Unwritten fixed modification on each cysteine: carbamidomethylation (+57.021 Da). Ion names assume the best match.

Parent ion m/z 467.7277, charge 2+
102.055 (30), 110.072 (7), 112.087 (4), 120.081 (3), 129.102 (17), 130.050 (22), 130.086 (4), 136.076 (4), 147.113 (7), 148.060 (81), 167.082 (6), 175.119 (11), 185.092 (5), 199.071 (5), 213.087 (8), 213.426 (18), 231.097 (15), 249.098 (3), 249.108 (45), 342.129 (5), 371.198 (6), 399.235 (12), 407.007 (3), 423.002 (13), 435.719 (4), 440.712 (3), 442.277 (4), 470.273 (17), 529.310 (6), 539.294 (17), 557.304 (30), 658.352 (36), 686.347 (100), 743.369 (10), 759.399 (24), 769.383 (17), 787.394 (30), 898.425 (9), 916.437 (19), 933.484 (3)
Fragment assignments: {"102.06": "imm. E", "112.09": "imm. R-NH3", "130.05": "y1-H2O", "148.06": "y1", "231.10": "y2-H2O", "249.11": "y2", "399.24": "b3", "442.28": "a4", "470.27": "b4", "529.31": "a5", "539.29": "b5-H2O", "557.30": "b5", "658.35": "a6", "686.35": "b6", "759.40": "a7", "769.38": "b7-H2O", "787.39": "b7"}
Hits:
- RLEASETE | 0.99
Molecular formula: C37H63N11O17
Cleavages seen: 5 of 7
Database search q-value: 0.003
Source protein: mRNA cap guanine-N(7) methyltransferase (RNMT, O43148)
Organism: Homo sapiens
Measured neutral mass: 933.441 Da
Peptide ends: one end was not made by the enzyme
Order not fixed by the main ion series: R1-E3

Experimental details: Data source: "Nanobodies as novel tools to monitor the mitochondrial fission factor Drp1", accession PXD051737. The sample material stems from Homo sapiens. Recorded for this sample: strain: U2OS; material: cell lysate pull-down (bound fraction); extract: nanotrap immunoprecipitation. enzyme=trypsin. Instrument used: Q Exactive HF. Note that fragments of known charge are reported as if singly charged.